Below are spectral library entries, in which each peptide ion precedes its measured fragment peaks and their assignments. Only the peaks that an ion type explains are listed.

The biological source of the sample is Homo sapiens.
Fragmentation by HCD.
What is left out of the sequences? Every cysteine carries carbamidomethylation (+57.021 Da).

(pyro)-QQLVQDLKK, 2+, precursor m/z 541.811
353.182/100 "b3",
129.102/91 "y1-H2O",
631.378/83 "y5",
240.098/66 "b2",
730.445/63 "y6",
614.352/43 "y5-NH3",
325.187/39 "a3",
503.318/35 "y4",
147.113/33 "y1",
388.292/29 "y3",
452.251/27 "b4",
843.531/27 "y7",
275.207/26 "y2",
424.254/24 "a4",
613.367/20 "y5-H2O",
130.086/18 "y1-NH3",
212.103/16 "a2"
Posterior probability: 0.90

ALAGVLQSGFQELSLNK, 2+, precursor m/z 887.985
1122.577/100 "y10",
313.186/97 "b4",
384.260/92 "a5",
157.133/84 "a2",
185.128/81 "b2",
228.134/72 "int. LN",
461.270/70 "y4",
120.081/67 "F immonium",
129.102/62 "y1-H2O",
412.254/58 "b5",
1363.718/53 "y12",
261.155/52 "y2",
341.217/51 "int. VLQ",
1233.610/47 "y11-NH3",
1035.544/46 "y9",
574.354/45 "y5",
242.149/45 "int. LQ",
1250.632/36 "y11",
703.400/32 "y6",
256.165/27 "b3",
147.112/26 "y1"
Posterior probability: 0.99